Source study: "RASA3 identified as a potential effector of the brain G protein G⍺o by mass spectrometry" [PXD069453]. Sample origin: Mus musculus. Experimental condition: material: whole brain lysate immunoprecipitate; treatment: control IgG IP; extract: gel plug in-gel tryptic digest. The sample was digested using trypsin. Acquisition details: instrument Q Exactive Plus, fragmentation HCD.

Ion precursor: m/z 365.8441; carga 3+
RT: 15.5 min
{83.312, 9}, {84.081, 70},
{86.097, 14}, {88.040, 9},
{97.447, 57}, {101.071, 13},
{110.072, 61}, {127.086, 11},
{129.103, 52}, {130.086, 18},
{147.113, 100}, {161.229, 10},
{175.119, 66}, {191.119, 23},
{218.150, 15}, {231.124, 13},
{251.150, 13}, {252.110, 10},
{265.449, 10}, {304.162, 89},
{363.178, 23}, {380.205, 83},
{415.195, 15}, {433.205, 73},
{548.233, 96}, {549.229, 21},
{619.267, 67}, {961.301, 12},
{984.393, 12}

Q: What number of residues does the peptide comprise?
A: 10 residues long.

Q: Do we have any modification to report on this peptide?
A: Negative.

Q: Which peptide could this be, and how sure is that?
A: KHGGPADEER - 0.99

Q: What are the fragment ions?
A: y4 at 548.233 | y2 at 304.162 | b4 at 380.205 | y3 at 433.205 | imm K-NH3 at 84.081 | y5 at 619.267 | y1 at 175.119 | imm H at 110.072 | b4-NH3 at 363.178 | y3-H2O at 415.195 | int(HGG) at 252.110 | imm D at 88.040

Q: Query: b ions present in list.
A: b4.

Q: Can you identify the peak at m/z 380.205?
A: The peak at m/z 380.205 comes from b4, that is, the first 4 residues (KHGG), charge 1+.